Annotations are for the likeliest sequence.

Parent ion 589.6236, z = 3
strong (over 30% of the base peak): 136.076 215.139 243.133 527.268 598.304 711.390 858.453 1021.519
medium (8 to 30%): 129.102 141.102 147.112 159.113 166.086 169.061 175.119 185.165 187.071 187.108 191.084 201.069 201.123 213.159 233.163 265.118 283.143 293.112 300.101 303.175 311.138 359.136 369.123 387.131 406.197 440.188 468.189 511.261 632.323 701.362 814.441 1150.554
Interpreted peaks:
ion	m/z
y1	175.119
y3	303.175
y5	527.268
y6	598.304
y7	711.390
y8	858.453
y9	1021.519
y9^2	511.261
y10	1150.554
y11^2	632.323
b2	187.071
b2-H2O	169.061
b3-H2O	300.101
b4-H2O	387.131
int. SV-CO	159.113
int. VL-CO	185.165
int. SV	187.108
int. VL	213.159
int. LE-CO	215.139
int. LE	243.133
int. EY-CO	265.118
int. YF-CO	283.143
int. EY	293.112
int. YF	311.138
int. LEY	406.197
Y immonium	136.076
Best match: EGMSVLEYFIASHGAR [confident]
Mods: none
Theoretical neutral mass: 1765.8458 Da
Precursor error: +1.8 ppm
Explained intensity: 79%
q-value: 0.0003

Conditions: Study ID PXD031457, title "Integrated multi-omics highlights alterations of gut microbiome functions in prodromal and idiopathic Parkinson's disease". Conditions of this sample: organism: human gut metagenome; material: feces. The peptides come from proteins digested with trypsin. Instrument for these spectra: Q Exactive HF.